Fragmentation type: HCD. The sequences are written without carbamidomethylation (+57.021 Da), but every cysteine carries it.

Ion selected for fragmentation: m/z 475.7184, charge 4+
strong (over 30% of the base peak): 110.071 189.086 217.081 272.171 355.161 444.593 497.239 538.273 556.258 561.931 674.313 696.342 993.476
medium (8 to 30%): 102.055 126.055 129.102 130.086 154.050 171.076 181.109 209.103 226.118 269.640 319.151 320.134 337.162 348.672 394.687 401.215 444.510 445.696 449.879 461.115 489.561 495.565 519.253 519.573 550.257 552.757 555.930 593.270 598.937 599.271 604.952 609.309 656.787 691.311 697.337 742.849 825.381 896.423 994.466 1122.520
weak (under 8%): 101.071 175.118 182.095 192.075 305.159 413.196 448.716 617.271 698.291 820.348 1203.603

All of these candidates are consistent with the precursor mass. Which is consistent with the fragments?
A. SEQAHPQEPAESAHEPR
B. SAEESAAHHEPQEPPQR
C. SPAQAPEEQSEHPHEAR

Answer: A
The b and y ions that match come to 24 for A, 2 for B and 4 for C.

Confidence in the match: 0.99
Ions assigned: 101.071 [immonium Q] | 102.055 [immonium E] | 110.071 [immonium H] | 175.118 [y1] | 181.109 [int(AH-CO)] | 189.086 [a2] | 209.103 [int(AH)] | 217.081 [b2] | 226.118 [int(PQ)] | 269.640 [y4^2] | 272.171 [y2] | 305.159 [y5^2] | 337.162 [int(QAH)] | 348.672 [y6^2] | 355.161 [int(PQE)] | 401.215 [y3] | 413.196 [y7^2] | 448.716 [y8^2] | 449.879 [y12^3] | 495.565 [y13^3] | 497.239 [y9^2] | 519.253 [y14^3] | 538.273 [y4] | 552.757 [y10-H2O^2] | 561.931 [y15^3] | 593.270 [int(PAESAH)] | 604.952 [y16^3] | 609.309 [y5] | 617.271 [y11-NH3^2] | 674.313 [y12^2] | 696.342 [y6] | 742.849 [y13^2] | 825.381 [y7] | 896.423 [y8] | 993.476 [y9] | 1122.520 [y10]